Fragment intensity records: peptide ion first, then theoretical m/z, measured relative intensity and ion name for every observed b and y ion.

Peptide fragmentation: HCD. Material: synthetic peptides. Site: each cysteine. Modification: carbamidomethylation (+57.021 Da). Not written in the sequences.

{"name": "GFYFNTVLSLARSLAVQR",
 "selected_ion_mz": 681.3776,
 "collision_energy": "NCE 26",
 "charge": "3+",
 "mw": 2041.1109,
 "peaks": {"175.119": [5, "y1"], "205.097": [11, "b2"], "368.160": [28, "b3"], "473.283": [3, "y4"], "550.830": [15, "y10^2"], "607.372": [37, "y11^2"], "656.907": [26, "y12^2"], "707.430": [36, "y13^2"], "764.452": [72, "y14^2"], "837.986": [100, "y15^2"], "919.518": [75, "y16^2"]}}

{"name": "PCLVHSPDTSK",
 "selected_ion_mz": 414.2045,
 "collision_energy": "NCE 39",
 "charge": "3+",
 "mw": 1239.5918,
 "peaks": {"147.113": [50, "y1"], "234.145": [38, "y2"], "258.091": [79, "b2"], "304.155": [29, "b5^2"], "335.193": [50, "y3"], "347.671": [9, "b6^2"], "371.175": [100, "b3"], "386.185": [10, "y7^2"], "396.197": [3, "b7^2"], "435.719": [3, "y8^2"], "450.219": [23, "y4"], "453.711": [5, "b8^2"], "470.243": [43, "b4"], "547.272": [53, "y5"], "607.302": [7, "b5"], "634.304": [25, "y6"], "694.334": [4, "b6"], "771.363": [8, "y7"], "870.432": [3, "y8"]}}

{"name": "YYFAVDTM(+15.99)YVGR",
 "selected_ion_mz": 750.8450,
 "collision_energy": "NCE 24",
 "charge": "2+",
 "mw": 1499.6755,
 "peaks": {"175.119": [4, "y1"], "232.140": [26, "y2"], "327.134": [83, "b2"], "331.209": [7, "y3"], "474.202": [45, "b3"], "478.729": [9, "y8^2"], "494.272": [10, "y4"], "514.247": [1, "y9^2"], "545.239": [37, "b4"], "587.782": [36, "y10^2"], "641.308": [10, "y5"], "644.308": [14, "b5"], "669.313": [8, "y11^2"], "742.355": [45, "y6"], "759.335": [6, "b6"], "857.382": [100, "y7"], "860.383": [2, "b7"], "956.451": [67, "y8"], "1007.418": [2, "b8"], "1027.488": [65, "y9"], "1170.481": [2, "b9"], "1174.556": [74, "y10"], "1269.550": [4, "b10"], "1337.620": [4, "y11"]}}

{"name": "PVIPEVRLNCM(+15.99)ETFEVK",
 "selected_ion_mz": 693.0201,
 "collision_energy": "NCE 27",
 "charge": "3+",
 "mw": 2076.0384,
 "peaks": {"147.113": [5, "y1"], "197.128": [56, "b2"], "246.181": [7, "y2"], "310.213": [16, "b3"], "375.224": [1, "y3"], "407.265": [1, "b4"], "522.292": [1, "y4"], "536.308": [1, "b5"], "623.340": [2, "y5"], "721.842": [1, "y11^2"], "752.383": [1, "y6"], "771.376": [6, "y12^2"], "778.384": [1, "b13^2"], "835.897": [3, "y13^2"], "851.918": [1, "b14^2"], "884.424": [100, "y14^2"], "899.418": [1, "y7"], "916.440": [1, "b15^2"], "940.966": [27, "y15^2"], "990.500": [5, "y16^2"], "1059.448": [1, "y8"], "1173.491": [1, "y9"], "1286.576": [1, "y10"]}}

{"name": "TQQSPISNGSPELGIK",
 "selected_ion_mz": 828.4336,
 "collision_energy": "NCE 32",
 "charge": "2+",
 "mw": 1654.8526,
 "peaks": {"147.113": [13, "y1"], "230.114": [100, "b2"], "260.197": [4, "y2"], "317.218": [19, "y3"], "358.172": [35, "b3"], "430.302": [16, "y4"], "445.204": [26, "b4"], "542.257": [3, "b5"], "559.345": [1, "y5"], "606.335": [24, "y12^2"], "649.851": [4, "y13^2"], "655.341": [5, "b6"], "656.398": [53, "y6"], "713.880": [2, "y14^2"], "743.430": [9, "y7"], "800.451": [26, "y8"], "856.416": [1, "b8"], "914.494": [20, "y9"], "1000.469": [1, "b10"], "1001.526": [49, "y10"], "1114.610": [7, "y11"], "1211.663": [86, "y12"], "1298.695": [34, "y13"], "1426.754": [9, "y14"]}}

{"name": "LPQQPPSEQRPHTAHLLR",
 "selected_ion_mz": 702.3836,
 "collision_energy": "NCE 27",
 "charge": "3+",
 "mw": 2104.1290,
 "peaks": {"175.119": [2, "y1"], "211.144": [3, "b2"], "339.203": [5, "b3"], "467.261": [19, "b4"], "614.855": [7, "y10^2"], "722.892": [2, "y12^2"], "771.418": [12, "y13^2"], "819.945": [100, "y14^2"], "883.974": [15, "y15^2"], "948.003": [13, "y16^2"]}}

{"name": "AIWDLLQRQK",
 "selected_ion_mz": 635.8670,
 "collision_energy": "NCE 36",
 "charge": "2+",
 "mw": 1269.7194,
 "peaks": {"147.113": [12, "y1"], "185.128": [28, "b2"], "275.171": [5, "y2"], "371.208": [4, "b3"], "393.253": [14, "y6^2"], "431.272": [19, "y3"], "450.767": [10, "y7^2"], "486.235": [21, "b4"], "543.806": [53, "y8^2"], "559.331": [49, "y4"], "599.319": [7, "b5"], "600.348": [7, "y9^2"], "672.415": [70, "y5"], "785.499": [85, "y6"], "900.526": [100, "y7"], "996.562": [2, "b8"], "1086.605": [90, "y8"]}}

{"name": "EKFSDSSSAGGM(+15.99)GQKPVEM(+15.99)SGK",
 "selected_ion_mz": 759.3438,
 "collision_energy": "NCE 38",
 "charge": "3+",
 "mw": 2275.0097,
 "peaks": {"147.113": [20, "y1"], "204.134": [20, "y2"], "258.145": [25, "b2"], "291.166": [40, "y3"], "405.213": [50, "b3"], "438.202": [22, "y4"], "567.244": [16, "y5"], "607.272": [8, "b5"], "669.313": [13, "y13^2"], "748.348": [11, "y15^2"], "763.365": [100, "y7"], "835.380": [12, "y17^2"], "891.460": [11, "y8"], "936.409": [8, "y19^2"], "1009.943": [10, "y20^2"], "1076.541": [14, "y10"]}}

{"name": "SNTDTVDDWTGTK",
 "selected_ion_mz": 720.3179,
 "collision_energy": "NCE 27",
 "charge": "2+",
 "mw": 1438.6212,
 "peaks": {"147.113": [6, "y1"], "202.082": [70, "b2"], "248.160": [4, "y2"], "303.130": [20, "b3"], "305.182": [20, "y3"], "406.230": [20, "y4"], "418.157": [15, "b4"], "511.743": [2, "y9^2"], "519.205": [14, "b5"], "592.309": [21, "y5"], "618.273": [5, "b6"], "619.780": [5, "y11^2"], "676.802": [1, "y12^2"], "707.336": [23, "y6"], "733.300": [1, "b7"], "822.363": [100, "y7"], "848.327": [2, "b8"], "921.431": [61, "y8"], "1022.479": [70, "y9"], "1135.454": [1, "b10"], "1137.506": [60, "y10"], "1238.554": [59, "y11"]}}

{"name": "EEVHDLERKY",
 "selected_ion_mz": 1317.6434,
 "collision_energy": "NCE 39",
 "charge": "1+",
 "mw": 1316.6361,
 "peaks": {"259.092": [28, "b2"], "310.176": [23, "y2"], "358.161": [8, "b3"], "466.277": [47, "y3"], "495.220": [63, "b4"], "595.320": [10, "y4"], "610.247": [100, "b5"], "708.404": [96, "y5"], "723.331": [28, "b6"], "823.431": [10, "y6"], "852.373": [15, "b7"], "960.490": [4, "y7"], "1008.474": [11, "b8"], "1059.558": [15, "y8"], "1136.569": [19, "b9"], "1188.601": [4, "y9"]}}